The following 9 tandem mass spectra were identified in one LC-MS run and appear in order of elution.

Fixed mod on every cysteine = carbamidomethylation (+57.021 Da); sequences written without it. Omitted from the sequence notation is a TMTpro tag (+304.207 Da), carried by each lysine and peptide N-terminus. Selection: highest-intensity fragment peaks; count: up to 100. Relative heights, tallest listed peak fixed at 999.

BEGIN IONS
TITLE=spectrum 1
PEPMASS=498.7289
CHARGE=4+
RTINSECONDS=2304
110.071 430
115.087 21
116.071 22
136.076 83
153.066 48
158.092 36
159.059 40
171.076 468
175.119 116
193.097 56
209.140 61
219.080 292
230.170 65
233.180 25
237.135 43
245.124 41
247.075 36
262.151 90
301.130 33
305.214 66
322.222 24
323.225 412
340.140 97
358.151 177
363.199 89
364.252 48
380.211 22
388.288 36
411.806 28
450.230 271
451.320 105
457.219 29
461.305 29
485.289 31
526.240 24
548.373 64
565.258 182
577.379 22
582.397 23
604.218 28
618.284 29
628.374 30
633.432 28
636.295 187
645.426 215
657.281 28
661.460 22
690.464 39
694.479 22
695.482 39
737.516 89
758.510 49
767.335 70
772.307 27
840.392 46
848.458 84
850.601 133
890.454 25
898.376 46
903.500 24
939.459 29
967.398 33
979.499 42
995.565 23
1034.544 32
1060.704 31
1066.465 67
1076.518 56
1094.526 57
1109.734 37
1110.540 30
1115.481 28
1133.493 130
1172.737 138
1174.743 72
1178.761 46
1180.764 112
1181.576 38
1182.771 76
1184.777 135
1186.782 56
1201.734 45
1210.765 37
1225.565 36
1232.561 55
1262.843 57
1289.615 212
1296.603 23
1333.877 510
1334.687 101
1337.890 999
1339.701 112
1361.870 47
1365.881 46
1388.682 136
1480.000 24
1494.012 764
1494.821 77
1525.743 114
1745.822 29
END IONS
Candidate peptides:
  DMGYHVSMMADSTSR 0.99
Mods: only the fixed ones; Precursor error: -0.3 ppm; Organism: Rattus norvegicus; Order not shown by the fragments: D1-S7
Peaks accounted for: 110.071 -> imm(H), 136.076 -> imm(Y), 158.092 -> y1-17, 175.119 -> y1, 245.124 -> y2-17, 262.151 -> y2, 305.214 -> cleaved tag, 363.199 -> y3, 450.230 -> y4, 565.258 -> y5, 618.284 -> y6-18, 636.295 -> y6, 767.335 -> y7, 898.376 -> y8, 967.398 -> y9-18, 1066.465 -> y10-18, 1076.518 -> b7-18, 1094.526 -> b7, 1225.565 -> b8

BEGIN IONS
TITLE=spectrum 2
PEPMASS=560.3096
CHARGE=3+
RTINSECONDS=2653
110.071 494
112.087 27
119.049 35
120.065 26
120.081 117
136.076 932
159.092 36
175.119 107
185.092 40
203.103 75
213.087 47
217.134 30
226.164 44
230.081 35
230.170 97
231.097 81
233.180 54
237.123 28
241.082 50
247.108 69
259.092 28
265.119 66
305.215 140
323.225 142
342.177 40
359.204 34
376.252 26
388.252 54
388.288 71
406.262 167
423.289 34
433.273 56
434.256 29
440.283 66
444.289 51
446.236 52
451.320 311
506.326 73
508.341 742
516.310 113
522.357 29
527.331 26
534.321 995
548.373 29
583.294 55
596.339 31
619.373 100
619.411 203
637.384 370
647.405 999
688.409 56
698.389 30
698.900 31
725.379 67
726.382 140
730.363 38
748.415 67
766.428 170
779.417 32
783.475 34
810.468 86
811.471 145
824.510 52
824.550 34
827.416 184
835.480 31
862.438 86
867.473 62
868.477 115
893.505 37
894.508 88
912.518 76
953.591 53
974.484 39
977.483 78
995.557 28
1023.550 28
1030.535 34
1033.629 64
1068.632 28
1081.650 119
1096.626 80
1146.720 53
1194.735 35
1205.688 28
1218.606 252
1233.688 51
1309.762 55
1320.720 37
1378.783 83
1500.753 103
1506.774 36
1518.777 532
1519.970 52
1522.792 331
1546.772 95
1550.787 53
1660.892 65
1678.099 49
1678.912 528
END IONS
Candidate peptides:
  RPFFPFHSPSR 0.90
Mods: only the fixed ones; Precursor error: +0.3 ppm; Organism: Rattus norvegicus; Order not shown by the fragments: P2-F3, P9-S10
Peaks accounted for: 110.071 -> imm(H), 112.087 -> imm(R-17), 120.081 -> imm(F), 175.119 -> y1, 305.215 -> cleaved tag, 342.177 -> y3-17, 359.204 -> y3, 446.236 -> y4, 583.294 -> y5, 688.409 -> b3-17, 730.363 -> y6, 827.416 -> y7, 835.480 -> b4-17, 974.484 -> y8, 1068.632 -> a6, 1096.626 -> b6, 1205.688 -> a7, 1218.606 -> y10, 1233.688 -> b7, 1320.720 -> b8, 1678.912 -> p

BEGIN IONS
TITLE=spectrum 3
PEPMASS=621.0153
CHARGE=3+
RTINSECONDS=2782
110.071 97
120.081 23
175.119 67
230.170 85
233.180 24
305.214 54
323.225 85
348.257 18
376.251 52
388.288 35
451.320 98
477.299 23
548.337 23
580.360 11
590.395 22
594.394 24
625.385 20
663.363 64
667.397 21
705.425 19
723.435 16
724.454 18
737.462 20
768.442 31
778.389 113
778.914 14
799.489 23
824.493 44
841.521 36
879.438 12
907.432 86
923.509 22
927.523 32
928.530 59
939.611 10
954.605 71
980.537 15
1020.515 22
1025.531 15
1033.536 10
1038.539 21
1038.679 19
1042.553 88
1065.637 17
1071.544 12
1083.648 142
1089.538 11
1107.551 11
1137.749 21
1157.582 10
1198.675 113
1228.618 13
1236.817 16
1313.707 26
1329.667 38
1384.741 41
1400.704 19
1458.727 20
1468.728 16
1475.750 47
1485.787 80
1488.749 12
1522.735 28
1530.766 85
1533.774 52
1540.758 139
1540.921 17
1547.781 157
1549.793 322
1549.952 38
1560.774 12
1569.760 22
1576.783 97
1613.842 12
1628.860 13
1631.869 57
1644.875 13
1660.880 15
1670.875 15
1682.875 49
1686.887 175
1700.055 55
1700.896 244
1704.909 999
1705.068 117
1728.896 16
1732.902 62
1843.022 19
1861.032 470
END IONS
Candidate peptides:
  ATADDELSFKR 0.99
Mods: only the fixed ones; Precursor error: +0.1 ppm; Organism: Rattus norvegicus; Order not shown by the fragments: F9-K10
Peaks accounted for: 120.081 -> imm(F), 175.119 -> y1, 305.214 -> cleaved tag, 348.257 -> a1, 376.251 -> b1, 477.299 -> b2, 548.337 -> b3, 590.395 -> y2-17, 663.363 -> b4, 737.462 -> y3-17, 778.389 -> b5, 824.493 -> y4-17, 841.521 -> y4, 879.438 -> a6, 907.432 -> b6, 954.605 -> y5, 1020.515 -> b7, 1065.637 -> y6-18, 1083.648 -> y6, 1089.538 -> b8-18, 1107.551 -> b8, 1198.675 -> y7, 1313.707 -> y8, 1384.741 -> y9, 1485.787 -> y10, 1861.032 -> p

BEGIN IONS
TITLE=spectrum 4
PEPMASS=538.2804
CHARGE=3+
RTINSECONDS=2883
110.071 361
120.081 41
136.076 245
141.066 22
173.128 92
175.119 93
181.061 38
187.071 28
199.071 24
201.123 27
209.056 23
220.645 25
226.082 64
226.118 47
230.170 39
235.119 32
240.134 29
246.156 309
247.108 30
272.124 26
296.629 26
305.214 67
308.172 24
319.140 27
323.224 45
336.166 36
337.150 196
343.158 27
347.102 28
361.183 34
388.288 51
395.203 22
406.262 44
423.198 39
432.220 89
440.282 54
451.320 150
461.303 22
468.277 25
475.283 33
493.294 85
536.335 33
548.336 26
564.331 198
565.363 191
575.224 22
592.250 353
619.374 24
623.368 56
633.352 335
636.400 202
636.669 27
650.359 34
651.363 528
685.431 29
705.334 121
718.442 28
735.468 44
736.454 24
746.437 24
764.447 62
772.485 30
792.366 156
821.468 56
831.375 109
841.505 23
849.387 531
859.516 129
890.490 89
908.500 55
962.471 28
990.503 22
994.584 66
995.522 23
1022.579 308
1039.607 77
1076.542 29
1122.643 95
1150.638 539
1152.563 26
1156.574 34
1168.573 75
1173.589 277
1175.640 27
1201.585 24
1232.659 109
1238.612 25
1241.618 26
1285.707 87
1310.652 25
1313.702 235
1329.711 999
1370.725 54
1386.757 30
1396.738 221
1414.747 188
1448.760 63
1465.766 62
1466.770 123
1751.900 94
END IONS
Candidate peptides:
  TSASIGSLCADAR 0.99
Mods: only the fixed ones; Precursor error: -1.1 ppm; Order not shown by the fragments: none
Peaks accounted for: 175.119 -> y1, 246.156 -> y2, 296.629 -> y5^2, 305.214 -> cleaved tag, 347.102 -> internal CAD, 361.183 -> y3, 406.262 -> b1, 432.220 -> y4, 475.283 -> b2-18, 493.294 -> b2, 536.335 -> a3, 564.331 -> b3, 575.224 -> y5-17, 592.250 -> y5, 623.368 -> a4, 633.352 -> b4-18, 651.363 -> b4, 705.334 -> y6, 736.454 -> a5, 746.437 -> b5-18, 764.447 -> b5, 792.366 -> y7, 821.468 -> b6, 831.375 -> y8-18, 849.387 -> y8, 890.490 -> b7-18, 908.500 -> b7, 962.471 -> y9

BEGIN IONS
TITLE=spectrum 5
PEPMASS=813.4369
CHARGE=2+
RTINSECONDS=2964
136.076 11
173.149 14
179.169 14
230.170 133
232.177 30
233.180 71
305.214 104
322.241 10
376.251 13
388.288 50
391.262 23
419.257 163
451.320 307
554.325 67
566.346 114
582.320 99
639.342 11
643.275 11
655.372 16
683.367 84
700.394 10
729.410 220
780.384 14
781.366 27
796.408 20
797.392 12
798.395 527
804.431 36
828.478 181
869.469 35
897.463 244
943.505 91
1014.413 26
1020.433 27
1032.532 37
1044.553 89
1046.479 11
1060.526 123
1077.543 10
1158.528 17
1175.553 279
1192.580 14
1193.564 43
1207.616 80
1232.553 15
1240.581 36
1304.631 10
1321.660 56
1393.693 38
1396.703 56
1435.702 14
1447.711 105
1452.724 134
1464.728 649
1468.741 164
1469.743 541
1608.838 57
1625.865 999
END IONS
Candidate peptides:
  NYTDVYDK 0.99
Mods: only the fixed ones; Precursor error: -0.1 ppm; Organism: Rattus norvegicus; Order not shown by the fragments: none
Peaks accounted for: 136.076 -> imm(Y), 305.214 -> cleaved tag, 391.262 -> a1, 419.257 -> b1, 451.320 -> y1, 554.325 -> a2, 566.346 -> y2, 582.320 -> b2, 655.372 -> a3, 683.367 -> b3, 729.410 -> y3, 780.384 -> b4-18, 781.366 -> b4-17, 798.395 -> b4, 804.431 -> p-18^2, 828.478 -> y4, 869.469 -> a5, 897.463 -> b5, 943.505 -> y5, 1032.532 -> a6, 1044.553 -> y6, 1060.526 -> b6, 1158.528 -> b7-17, 1175.553 -> b7, 1207.616 -> y7, 1625.865 -> p

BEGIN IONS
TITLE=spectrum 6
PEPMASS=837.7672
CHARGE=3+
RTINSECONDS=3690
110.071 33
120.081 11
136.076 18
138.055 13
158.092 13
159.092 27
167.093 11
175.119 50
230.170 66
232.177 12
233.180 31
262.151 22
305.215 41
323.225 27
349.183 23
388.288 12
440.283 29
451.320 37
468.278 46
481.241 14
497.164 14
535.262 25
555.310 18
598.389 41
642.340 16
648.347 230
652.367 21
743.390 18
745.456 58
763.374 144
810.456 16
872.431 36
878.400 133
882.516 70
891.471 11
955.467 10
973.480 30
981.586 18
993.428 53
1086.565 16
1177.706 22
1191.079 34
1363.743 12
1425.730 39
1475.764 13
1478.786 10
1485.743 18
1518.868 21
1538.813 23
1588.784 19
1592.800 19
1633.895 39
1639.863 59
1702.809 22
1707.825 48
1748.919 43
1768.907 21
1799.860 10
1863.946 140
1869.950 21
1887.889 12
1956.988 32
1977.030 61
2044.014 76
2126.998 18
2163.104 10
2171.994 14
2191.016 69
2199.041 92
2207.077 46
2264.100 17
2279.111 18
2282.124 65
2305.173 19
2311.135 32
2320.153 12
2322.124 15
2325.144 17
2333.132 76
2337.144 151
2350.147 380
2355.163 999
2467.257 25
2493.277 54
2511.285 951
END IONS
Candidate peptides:
  YSSTETLKDDDLWSSR 0.99
Mods: only the fixed ones; Precursor error: +0.5 ppm; Order not shown by the fragments: none
Peaks accounted for: 136.076 -> imm(Y), 158.092 -> y1-17, 159.092 -> imm(W), 175.119 -> y1, 262.151 -> y2, 305.215 -> cleaved tag, 349.183 -> y3, 440.283 -> a1, 468.278 -> b1, 535.262 -> y4, 555.310 -> b2, 642.340 -> b3, 648.347 -> y5, 743.390 -> b4, 763.374 -> y6, 872.431 -> b5, 878.400 -> y7, 955.467 -> b6-18, 973.480 -> b6, 993.428 -> y8, 1086.565 -> b7, 1425.730 -> y9, 1518.868 -> b8, 1538.813 -> y10, 1633.895 -> b9, 1639.863 -> y11, 1748.919 -> b10, 1768.907 -> y12, 1863.946 -> b11, 1869.950 -> y13, 1956.988 -> y14, 1977.030 -> b12, 2044.014 -> y15, 2163.104 -> b13, 2320.153 -> b15-17, 2511.285 -> p

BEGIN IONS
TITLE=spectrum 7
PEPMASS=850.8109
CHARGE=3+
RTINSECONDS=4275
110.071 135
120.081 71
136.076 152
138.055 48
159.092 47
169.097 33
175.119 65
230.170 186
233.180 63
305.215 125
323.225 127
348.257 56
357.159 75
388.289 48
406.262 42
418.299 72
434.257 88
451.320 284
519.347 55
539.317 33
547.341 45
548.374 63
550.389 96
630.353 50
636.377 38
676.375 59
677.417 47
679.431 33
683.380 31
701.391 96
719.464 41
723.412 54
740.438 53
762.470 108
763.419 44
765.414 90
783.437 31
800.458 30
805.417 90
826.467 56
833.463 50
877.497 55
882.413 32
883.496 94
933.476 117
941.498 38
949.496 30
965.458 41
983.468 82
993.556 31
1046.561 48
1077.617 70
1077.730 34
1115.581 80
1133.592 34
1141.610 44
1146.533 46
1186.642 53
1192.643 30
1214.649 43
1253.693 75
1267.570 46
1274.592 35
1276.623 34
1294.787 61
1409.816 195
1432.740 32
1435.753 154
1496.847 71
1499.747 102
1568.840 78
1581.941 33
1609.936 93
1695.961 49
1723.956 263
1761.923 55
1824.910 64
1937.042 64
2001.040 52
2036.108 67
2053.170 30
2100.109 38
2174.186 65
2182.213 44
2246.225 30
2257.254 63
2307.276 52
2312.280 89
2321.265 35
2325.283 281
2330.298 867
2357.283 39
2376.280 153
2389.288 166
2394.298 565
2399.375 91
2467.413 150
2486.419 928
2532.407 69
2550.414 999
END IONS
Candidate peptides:
  ELSEVKDSLDM[+15.9949]EVK 0.90
Mods: oxidation on M11; Precursor error: +1.1 ppm; Organism: Rattus norvegicus; Order not shown by the fragments: S3-E4, V5-K6
Peaks accounted for: 305.215 -> cleaved tag, 406.262 -> a1, 434.257 -> b1, 451.320 -> y1, 519.347 -> a2, 547.341 -> b2, 550.389 -> y2, 679.431 -> y3, 762.470 -> y4-64, 763.419 -> b4, 826.467 -> y4, 877.497 -> y5-64, 941.498 -> y5, 1077.617 -> y7-64, 1141.610 -> y7, 1192.643 -> y8-64, 1294.787 -> b6, 1409.816 -> b7, 1496.847 -> b8, 1581.941 -> a9, 1609.936 -> b9, 1937.042 -> b12-64, 2001.040 -> b12, 2036.108 -> b13-64, 2053.170 -> y13-64, 2100.109 -> b13, 2550.414 -> p

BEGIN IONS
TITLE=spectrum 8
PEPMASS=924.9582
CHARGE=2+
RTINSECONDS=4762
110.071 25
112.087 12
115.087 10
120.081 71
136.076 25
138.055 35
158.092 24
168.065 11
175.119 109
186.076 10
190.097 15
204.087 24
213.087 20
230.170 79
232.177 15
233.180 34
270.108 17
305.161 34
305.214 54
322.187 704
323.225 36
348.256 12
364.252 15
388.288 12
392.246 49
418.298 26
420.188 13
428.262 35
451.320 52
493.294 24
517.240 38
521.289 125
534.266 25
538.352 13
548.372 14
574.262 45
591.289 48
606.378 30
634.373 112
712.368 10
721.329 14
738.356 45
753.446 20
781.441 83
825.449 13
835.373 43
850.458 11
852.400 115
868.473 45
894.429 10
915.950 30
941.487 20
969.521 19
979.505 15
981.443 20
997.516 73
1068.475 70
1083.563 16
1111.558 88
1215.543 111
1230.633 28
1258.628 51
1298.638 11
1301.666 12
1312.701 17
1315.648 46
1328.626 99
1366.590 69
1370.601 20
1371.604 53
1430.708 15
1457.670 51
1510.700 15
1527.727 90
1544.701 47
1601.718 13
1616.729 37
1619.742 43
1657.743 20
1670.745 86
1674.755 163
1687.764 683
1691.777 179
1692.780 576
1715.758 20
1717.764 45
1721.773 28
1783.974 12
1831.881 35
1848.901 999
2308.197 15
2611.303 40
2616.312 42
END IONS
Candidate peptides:
  SEIFSENFGPDFR 0.99
Mods: only the fixed ones; Precursor error: +0.2 ppm; Order not shown by the fragments: P10-D11
Peaks accounted for: 112.087 -> imm(R-17), 120.081 -> imm(F), 158.092 -> y1-17, 175.119 -> y1, 270.108 -> internal GPD, 305.161 -> y2-17, 305.214 -> cleaved tag, 322.187 -> y2, 364.252 -> a1, 392.246 -> b1, 420.188 -> y3-17, 493.294 -> a2, 517.240 -> y4-17, 521.289 -> b2, 534.266 -> y4, 574.262 -> y5-17, 591.289 -> y5, 606.378 -> a3, 634.373 -> b3, 721.329 -> y6-17, 738.356 -> y6, 753.446 -> a4, 781.441 -> b4, 835.373 -> y7-17, 850.458 -> b5-18, 852.400 -> y7, 868.473 -> b5, 915.950 -> p-18^2, 969.521 -> a6, 979.505 -> b6-18, 981.443 -> y8, 997.516 -> b6, 1068.475 -> y9, 1083.563 -> a7, 1111.558 -> b7, 1215.543 -> y10, 1230.633 -> a8, 1258.628 -> b8, 1315.648 -> b9, 1328.626 -> y11, 1457.670 -> y12, 1510.700 -> b11-17, 1527.727 -> b11, 1848.901 -> p

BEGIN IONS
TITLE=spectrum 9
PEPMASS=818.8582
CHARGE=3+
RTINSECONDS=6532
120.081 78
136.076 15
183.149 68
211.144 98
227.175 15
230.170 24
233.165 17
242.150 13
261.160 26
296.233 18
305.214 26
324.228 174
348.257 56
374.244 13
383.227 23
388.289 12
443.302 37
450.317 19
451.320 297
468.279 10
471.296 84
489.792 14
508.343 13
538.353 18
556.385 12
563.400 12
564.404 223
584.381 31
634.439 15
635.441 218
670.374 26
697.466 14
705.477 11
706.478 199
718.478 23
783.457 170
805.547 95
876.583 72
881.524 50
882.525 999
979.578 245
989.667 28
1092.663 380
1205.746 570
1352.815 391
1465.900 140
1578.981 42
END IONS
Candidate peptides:
  YTTLVPLLFILAVAAIK 0.99
Mods: only the fixed ones; Precursor error: +0.2 ppm; Order not shown by the fragments: none
Peaks accounted for: 120.081 -> imm(F), 136.076 -> imm(Y), 183.149 -> internal PL-28, 211.144 -> internal PL, 227.175 -> internal LL, 233.165 -> internal LF-28, 242.150 -> internal AVA, 261.160 -> internal LF, 305.214 -> cleaved tag, 324.228 -> internal PLL, 374.244 -> internal LLF, 451.320 -> y1, 468.279 -> b1, 471.296 -> internal PLLF, 564.404 -> y2, 584.381 -> internal PLLFI, 635.441 -> y3, 670.374 -> b3, 697.466 -> internal PLLFIL, 706.478 -> y4, 783.457 -> b4, 805.547 -> y5, 876.583 -> y6, 882.525 -> b5, 979.578 -> b6, 989.667 -> y7, 1092.663 -> b7, 1205.746 -> b8, 1352.815 -> b9, 1465.900 -> b10, 1578.981 -> b11

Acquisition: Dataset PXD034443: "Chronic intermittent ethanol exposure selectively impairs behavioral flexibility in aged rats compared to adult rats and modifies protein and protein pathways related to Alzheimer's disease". The sample was sourced from Rattus norvegicus. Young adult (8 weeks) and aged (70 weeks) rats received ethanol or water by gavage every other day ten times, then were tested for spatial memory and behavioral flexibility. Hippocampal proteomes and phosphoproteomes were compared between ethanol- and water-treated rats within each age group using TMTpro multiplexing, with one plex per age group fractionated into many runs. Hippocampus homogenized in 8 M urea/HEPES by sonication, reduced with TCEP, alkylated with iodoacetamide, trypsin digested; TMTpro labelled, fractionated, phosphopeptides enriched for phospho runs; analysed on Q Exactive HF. Sample details: material: hippocampus; time: young adult (8 weeks old at start); tmt mix: ethanol gavage and water gavage rats; fraction: 22. The digestion used trypsin. Instrument = Q Exactive HF.